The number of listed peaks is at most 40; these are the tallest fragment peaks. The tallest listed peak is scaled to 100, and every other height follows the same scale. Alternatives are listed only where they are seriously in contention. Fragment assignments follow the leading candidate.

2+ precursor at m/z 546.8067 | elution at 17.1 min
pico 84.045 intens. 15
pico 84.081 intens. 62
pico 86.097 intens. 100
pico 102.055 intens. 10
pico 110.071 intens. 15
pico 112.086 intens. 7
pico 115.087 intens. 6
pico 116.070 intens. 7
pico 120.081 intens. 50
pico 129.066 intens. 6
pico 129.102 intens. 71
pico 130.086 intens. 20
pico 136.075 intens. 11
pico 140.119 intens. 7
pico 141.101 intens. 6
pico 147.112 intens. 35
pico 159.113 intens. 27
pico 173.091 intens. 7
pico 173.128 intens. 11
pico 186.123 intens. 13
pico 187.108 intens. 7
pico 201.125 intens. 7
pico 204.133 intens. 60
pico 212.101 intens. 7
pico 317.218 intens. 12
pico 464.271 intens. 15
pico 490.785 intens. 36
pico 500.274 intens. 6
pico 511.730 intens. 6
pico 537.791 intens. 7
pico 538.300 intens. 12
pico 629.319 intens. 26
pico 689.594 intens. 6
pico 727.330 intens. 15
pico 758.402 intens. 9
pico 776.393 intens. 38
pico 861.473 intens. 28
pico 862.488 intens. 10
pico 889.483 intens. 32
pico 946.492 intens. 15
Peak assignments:
86.10  imm L/I
129.10  y1-H2O
84.08  imm K-NH3
204.13  y2
120.08  imm F
776.39  b6
147.11  y1
889.48  b7
629.32  b5
130.09  y1-NH3
84.05  imm E-H2O
946.49  b8
186.12  y2-H2O
317.22  y3
538.30  p-NH3++
102.06  imm E
187.11  y2-NH3
537.79  p-H2O++
112.09  imm R-NH3
500.27  b4
Leading candidate: RITEEFLGK
Assignment confidence: firm, 98%
Modified residues: none
Molecular formula: C49H81N13O15
Calculated monoisotopic mass: 1091.5975 Da
Precursor mass error: +1.2 ppm
Share of listed intensity explained: 71%
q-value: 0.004
From protein: Versican core protein (VCAN, P13611)
Position in protein: 630-638
Organism: Homo sapiens
Observed mass: 1091.599 Da

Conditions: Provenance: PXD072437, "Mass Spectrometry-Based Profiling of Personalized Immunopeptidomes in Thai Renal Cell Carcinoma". The analysed material came from Homo sapiens. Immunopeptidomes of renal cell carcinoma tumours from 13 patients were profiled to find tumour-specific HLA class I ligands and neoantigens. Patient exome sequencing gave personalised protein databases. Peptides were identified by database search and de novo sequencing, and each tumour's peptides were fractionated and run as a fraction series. Sample details: material: kidney tumour tissue; clinical group: renal cell carcinoma; extract: HLA class I immunopeptides (W6/32 immunoprecipitation); fraction: 2. Data were acquired on peptides that had not been treated with a protease. The instrument used was Q Exactive HF.